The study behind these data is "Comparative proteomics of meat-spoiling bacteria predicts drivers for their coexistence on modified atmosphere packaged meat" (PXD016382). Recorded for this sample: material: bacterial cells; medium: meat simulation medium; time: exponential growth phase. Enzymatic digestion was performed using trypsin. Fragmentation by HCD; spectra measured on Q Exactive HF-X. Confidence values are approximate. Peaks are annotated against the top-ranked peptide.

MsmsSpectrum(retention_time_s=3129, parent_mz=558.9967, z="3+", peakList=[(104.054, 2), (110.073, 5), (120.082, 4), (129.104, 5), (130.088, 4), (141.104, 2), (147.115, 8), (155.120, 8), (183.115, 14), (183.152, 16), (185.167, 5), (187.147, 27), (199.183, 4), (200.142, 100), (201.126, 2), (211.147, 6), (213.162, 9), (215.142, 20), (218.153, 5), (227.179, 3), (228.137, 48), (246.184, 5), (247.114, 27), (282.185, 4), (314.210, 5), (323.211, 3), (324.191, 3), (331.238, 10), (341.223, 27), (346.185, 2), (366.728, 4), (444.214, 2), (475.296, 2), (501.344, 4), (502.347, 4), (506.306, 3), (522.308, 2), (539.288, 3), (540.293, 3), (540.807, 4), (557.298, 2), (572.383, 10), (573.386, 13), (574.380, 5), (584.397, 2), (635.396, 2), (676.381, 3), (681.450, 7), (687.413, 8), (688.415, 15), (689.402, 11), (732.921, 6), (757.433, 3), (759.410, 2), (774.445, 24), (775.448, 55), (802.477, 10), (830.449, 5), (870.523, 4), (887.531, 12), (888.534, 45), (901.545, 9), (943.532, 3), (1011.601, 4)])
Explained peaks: 110.073: immonium H; 129.104: y(1)-H2O; 130.088: y(1)-NH3; 147.115: y(1); 183.152: a(2); 211.147: b(2); 246.184: y(2); 366.728: b(7)++; 676.381: y(13)++; 732.921: y(14)++; 759.410: y(7); 830.449: y(8); 943.532: y(9)
Leading candidate: PILTGIHLALNGNDVK
Confidence in the match: fairly high, 90%
Elemental formula: C75H127N21O22
Monoisotopic mass: 1673.9465 Da
Share of listed intensity explained: 11%
Bonds covered: 7 of 15
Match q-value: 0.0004
Measured neutral mass: 1673.968 Da
Order not shown by the fragments: P1-I2, T4-H7, L10-D14